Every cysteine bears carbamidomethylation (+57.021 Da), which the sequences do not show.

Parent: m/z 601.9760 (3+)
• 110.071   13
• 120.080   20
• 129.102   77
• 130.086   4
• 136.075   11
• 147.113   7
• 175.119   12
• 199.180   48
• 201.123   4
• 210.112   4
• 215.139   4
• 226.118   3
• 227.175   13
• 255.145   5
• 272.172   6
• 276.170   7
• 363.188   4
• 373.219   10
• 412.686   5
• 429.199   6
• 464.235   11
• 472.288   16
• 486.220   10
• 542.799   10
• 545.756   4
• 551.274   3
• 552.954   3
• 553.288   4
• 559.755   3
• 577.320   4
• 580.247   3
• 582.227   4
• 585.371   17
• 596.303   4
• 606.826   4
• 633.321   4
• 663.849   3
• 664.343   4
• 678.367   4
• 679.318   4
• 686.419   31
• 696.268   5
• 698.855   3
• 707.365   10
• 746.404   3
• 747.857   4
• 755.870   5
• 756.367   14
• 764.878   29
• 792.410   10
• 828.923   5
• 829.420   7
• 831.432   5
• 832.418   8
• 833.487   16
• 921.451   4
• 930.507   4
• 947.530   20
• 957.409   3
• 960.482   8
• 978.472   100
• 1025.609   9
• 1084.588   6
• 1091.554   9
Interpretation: FKN(deam)SNGAHNFTIVTPR [0.70]; else FKNSN(deam)GAHNFTIVTPR [0.25]
Measured neutral mass: 1802.906 Da
Fragment ions (best match): 110.07 (H immonium), 120.08 (F immonium), 175.12 (y1), 201.12 (internal VT), 215.14 (internal TI), 255.15 (y2-17), 272.17 (y2), 276.17 (b2), 373.22 (y3), 429.20 (b8^2+), 472.29 (y4), 486.22 (b9^2+), 542.80 (y9^2+), 552.95 (y15^3+), 553.29 (y15^3+ M+1), 559.76 (b10^2+), 585.37 (y5), 596.30 (p-17^3+), 606.83 (y11^2+), 663.85 (y12^2+), 686.42 (y6), 698.86 (y13-17^2+), 707.37 (y13^2+), 755.87 (y14-18^2+), 756.37 (y14-17^2+), 764.88 (y14^2+), 828.92 (y15^2+), 829.42 (y15^2+ M+1), 833.49 (y7), 930.51 (y8-17), 947.53 (y8), 1084.59 (y9)

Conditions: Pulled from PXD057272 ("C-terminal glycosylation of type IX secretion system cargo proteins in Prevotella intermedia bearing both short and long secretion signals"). The biological material was derived from Prevotella intermedia ATCC 25611 = DSM 20706. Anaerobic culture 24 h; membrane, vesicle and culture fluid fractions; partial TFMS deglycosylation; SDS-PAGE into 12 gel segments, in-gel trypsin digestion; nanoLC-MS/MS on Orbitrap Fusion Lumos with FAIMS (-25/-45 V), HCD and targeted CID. Experimental condition: strain: ATCC 25611; medium: brain-heart infusion and tryptic soy broth with hemin, vitamin K and cysteine; time: 24 h growth. Digested with trypsin. Spectra from Orbitrap Fusion Lumos.